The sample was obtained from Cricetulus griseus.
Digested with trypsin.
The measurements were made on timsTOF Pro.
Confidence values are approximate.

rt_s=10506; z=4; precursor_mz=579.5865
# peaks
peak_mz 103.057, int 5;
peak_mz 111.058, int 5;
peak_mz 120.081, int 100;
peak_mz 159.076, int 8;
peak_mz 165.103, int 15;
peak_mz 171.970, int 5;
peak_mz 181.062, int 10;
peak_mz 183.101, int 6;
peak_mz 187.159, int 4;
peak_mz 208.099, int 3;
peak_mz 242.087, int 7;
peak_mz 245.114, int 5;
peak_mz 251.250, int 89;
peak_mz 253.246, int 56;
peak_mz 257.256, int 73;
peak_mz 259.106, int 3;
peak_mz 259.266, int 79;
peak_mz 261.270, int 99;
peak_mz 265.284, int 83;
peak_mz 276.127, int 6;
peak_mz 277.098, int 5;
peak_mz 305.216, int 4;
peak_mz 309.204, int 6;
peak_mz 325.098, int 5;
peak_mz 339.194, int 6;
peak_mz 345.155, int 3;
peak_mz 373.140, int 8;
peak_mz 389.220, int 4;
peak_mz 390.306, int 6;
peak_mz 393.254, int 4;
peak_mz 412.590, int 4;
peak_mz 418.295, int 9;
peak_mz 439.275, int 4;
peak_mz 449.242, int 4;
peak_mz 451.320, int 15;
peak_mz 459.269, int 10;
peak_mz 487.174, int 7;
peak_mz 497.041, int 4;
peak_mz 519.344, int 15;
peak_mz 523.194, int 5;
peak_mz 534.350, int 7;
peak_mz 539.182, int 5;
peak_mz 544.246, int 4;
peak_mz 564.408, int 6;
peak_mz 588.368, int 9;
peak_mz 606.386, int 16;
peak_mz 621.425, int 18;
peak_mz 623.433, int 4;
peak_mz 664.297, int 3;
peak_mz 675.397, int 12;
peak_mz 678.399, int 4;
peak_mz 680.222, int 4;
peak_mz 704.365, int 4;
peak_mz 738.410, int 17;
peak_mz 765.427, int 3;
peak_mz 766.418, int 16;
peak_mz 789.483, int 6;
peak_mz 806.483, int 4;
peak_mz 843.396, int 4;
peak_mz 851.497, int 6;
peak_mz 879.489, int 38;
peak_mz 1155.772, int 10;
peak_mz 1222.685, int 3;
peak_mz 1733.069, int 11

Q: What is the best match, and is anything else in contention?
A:
  (tmtpro)-ITSC(cam)IFQLLQDAGIK(tmtpro) (99%)

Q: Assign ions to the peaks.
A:
- immonium F, 120.081
- whole tag, 305.216
- internal IFQ, 389.220
- a1, 390.306
- b1, 418.295
- y1, 451.320
- y6-H2O++, 459.269
- b2, 519.344
- y2, 564.408
- b3-H2O, 588.368
- b3, 606.386
- y3, 621.425
- a4, 738.410
- b4, 766.418
- y5-H2O, 789.483
- a5, 851.497
- b5, 879.489

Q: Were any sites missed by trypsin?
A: No site was missed.

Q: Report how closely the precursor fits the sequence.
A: Expected m/z 579.5877; deviation -2.0 ppm.